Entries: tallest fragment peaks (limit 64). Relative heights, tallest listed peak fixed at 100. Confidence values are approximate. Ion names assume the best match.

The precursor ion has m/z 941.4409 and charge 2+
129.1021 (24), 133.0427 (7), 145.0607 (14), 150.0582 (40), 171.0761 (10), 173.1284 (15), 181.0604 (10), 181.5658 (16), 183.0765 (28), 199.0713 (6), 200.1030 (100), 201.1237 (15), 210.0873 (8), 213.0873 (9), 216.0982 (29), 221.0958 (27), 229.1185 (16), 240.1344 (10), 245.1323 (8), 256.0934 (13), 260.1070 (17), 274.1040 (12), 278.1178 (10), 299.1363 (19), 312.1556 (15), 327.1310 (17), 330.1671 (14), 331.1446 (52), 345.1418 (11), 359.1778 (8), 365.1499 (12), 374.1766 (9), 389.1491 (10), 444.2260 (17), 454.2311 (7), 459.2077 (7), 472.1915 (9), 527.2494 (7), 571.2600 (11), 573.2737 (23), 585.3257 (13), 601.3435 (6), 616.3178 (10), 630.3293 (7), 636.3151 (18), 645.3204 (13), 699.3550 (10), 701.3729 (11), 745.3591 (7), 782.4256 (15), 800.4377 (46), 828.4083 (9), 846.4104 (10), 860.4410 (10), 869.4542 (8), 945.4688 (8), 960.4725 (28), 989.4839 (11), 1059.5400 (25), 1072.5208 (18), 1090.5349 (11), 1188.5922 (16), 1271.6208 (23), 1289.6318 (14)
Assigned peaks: {"150.06": "y1+", "221.10": "y2+", "278.12": "y3+", "365.15": "y4+", "200.10": "b2+", "331.14": "b3+", "444.23": "b4+", "573.27": "b5+", "701.37": "b6+", "800.44": "b7+", "960.47": "b8+", "1059.54": "b9+", "1188.59": "b10+", "1289.63": "b11+", "645.32": "b11++", "260.11": "y3-H2O+", "183.08": "b2-NH3+", "782.43": "b7-H2O+", "1271.62": "b11-H2O+", "636.32": "b11-H2O++", "145.06": "SG internal", "173.13": "TV-CO internal", "201.12": "TV internal", "216.10": "SGA internal", "229.12": "VE internal", "245.13": "ML internal", "256.09": "ESG-H2O internal", "274.10": "ESG internal", "312.16": "VET-H2O internal", "330.17": "VET internal", "345.14": "ESGA internal", "359.18": "VC(cam)V internal", "374.18": "MLE internal", "389.15": "C(cam)VE internal", "459.21": "ETVE internal", "133.04": "C(cam) immonium"}
First choice: AQMLEKVC(cam)VETVESGAM
Estimated probability: 99%
Modified residues: carbamidomethylation on C8 | Precursor error: -0.5 ppm | Share of listed intensity explained: 71% | Bond coverage: 14 of 16 | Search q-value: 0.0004 | Neutral mass: 1880.867 Da | Termini: one end was not made by the enzyme

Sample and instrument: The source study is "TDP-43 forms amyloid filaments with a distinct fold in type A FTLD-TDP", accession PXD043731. The sample was sourced from Homo sapiens. The digestion used chymotrypsin. The instrument in this experiment was Orbitrap Eclipse; ions were fragmented by HCD.